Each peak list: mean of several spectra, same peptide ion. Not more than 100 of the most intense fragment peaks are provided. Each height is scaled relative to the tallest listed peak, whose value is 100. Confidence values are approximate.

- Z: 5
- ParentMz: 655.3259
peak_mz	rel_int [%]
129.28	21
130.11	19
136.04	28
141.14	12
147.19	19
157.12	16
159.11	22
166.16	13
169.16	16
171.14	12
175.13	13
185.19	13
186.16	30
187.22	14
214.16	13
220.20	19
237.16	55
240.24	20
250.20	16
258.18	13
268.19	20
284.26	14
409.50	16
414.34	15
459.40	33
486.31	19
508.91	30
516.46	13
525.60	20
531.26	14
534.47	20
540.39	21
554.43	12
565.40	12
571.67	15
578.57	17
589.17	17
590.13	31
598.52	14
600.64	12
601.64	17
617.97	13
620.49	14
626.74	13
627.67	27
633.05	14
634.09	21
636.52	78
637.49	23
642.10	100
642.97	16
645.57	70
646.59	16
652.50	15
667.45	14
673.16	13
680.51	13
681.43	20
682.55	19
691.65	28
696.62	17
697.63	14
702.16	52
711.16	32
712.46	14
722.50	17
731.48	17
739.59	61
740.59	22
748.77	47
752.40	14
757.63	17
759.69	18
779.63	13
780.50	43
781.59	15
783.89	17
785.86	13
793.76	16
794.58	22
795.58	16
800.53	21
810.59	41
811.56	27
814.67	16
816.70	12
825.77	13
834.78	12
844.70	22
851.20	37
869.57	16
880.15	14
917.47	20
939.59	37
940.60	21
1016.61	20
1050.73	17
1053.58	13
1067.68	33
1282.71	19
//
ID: VHSDDLLHVWSMPSTAN(+0.98)VSQQEAPRPLEK, 90%; else VHSDDLLHVWSMPSTANVSQ(+0.98)QEAPRPLEK, 5%
Chemical formula: C142H222N40O47S
Theoretical neutral mass: 3271.5932 Da
Intensity explained: 38%
Order not fixed by the main ion series: V1-H2, S3-L6, W10-S11, S14-V18, P24-R25, P26-E28
Marked peaks, taking the likeliest candidate:
y1 147.19
immonium W 159.11
b4 2+ or b2-NH3 220.20
b2 237.16
y2-H2O 258.18
b8 2+ 459.40
y4 486.31
b9 2+ 508.91
y10 2+ 598.52
y11 2+ 642.10
b11 2+ 645.57
b6 667.45
b12 2+ 711.16
y6-NH3 722.50
y6 739.59
y6 isotope 740.59
b13 2+ 759.69
b7 780.50
b7 isotope 781.59
y7 810.59
y7 isotope 811.56
b16-H2O 2+ 880.15
b8 917.47
y8 939.59
y8 isotope 940.60
b9 1016.61
y9 1067.68
y11 1282.71

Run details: Taxonomy: Zea mays. Which fragmentation method? HCD. MS2 resolution: low (0.5 m/z tolerance).